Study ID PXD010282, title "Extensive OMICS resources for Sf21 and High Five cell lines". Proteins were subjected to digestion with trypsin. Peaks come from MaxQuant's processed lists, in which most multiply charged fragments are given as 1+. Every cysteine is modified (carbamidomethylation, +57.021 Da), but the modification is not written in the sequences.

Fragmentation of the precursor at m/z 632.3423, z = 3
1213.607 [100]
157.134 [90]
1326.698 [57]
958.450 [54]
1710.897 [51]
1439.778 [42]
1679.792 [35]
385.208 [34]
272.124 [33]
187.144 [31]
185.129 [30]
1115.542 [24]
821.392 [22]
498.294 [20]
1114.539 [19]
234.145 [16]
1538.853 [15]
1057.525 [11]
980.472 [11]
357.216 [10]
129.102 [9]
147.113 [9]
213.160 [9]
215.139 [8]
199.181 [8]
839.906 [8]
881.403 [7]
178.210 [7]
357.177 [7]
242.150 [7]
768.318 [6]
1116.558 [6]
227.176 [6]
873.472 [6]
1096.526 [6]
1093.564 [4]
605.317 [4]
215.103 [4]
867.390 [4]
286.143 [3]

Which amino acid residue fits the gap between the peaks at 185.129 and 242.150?
Observed 57.021, residue mass 57.021, matched to glycine (G).

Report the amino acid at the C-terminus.
It is lysine (K).

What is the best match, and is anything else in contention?
ALGDVLIVGVHTDEEISK, probability 99%

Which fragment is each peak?
147.113 y1, 234.145 y2, 605.317 y5, 821.392 y7, 958.450 y8, 1057.525 y9, 1114.539 y10, 1213.607 y11, 1326.698 y12, 1439.778 y13, 1538.853 y14, 1710.897 y16, 185.129 b2, 242.150 b3, 357.177 b4, 129.102 y1-H2O, 1096.526 y10-H2O, 157.134 a2, 199.181 LI-CO internal, 213.160 VL internal, 215.103 DV internal, 227.176 LI internal, 272.124 GDV internal, 286.143 LGD internal, 385.208 LGDV internal, 1115.542 y10+i